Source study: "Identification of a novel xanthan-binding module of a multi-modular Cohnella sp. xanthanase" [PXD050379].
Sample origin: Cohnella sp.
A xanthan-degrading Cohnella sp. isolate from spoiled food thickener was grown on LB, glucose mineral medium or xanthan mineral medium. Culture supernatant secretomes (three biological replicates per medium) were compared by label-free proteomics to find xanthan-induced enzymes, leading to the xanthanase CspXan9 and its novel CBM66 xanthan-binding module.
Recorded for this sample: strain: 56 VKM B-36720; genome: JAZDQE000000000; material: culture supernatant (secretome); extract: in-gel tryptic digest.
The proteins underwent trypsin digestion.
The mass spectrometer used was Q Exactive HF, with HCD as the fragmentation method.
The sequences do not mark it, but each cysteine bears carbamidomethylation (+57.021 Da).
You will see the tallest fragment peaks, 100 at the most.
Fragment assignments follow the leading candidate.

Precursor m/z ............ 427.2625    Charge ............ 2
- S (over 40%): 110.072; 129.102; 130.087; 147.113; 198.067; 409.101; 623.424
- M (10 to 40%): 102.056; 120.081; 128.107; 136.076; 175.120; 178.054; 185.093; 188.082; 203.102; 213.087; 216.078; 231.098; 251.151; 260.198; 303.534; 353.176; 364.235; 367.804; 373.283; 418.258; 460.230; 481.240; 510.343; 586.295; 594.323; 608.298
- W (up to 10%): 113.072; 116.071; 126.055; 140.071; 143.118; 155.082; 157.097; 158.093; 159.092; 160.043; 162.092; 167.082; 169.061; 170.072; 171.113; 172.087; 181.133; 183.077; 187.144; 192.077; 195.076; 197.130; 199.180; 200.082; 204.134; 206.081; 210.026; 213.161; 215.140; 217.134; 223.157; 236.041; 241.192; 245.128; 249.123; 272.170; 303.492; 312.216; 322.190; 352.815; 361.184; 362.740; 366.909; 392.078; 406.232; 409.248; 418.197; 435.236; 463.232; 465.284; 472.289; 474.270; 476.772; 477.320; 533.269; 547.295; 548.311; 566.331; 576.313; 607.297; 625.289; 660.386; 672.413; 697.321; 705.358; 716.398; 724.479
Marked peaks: 102.06: a1 | 110.07: immonium H | 129.10: y1-H2O | 130.09: y1-NH3 | 147.11: y1 | 203.10: a2 | 213.09: b2-H2O | 231.10: b2 | 260.20: y2 | 312.22: y5++ | 362.74: y6++ | 364.24: int. LHL | 373.28: y3 | 418.26: p-H2O++ | 463.23: b4-H2O | 465.28: int. TLHL | 477.32: int. LHLI | 481.24: b4 | 510.34: y4 | 566.33: a5 | 576.31: b5-H2O | 594.32: b5 | 623.42: y5 | 724.48: y6
What it could be:
#1 [Acetyl]-STLHLIK: very likely
PTMs: acetylation on the N-terminus
Molecular formula: C39H68N10O11
Theoretical neutral mass: 852.5069 Da
Order not fixed by the main ion series: none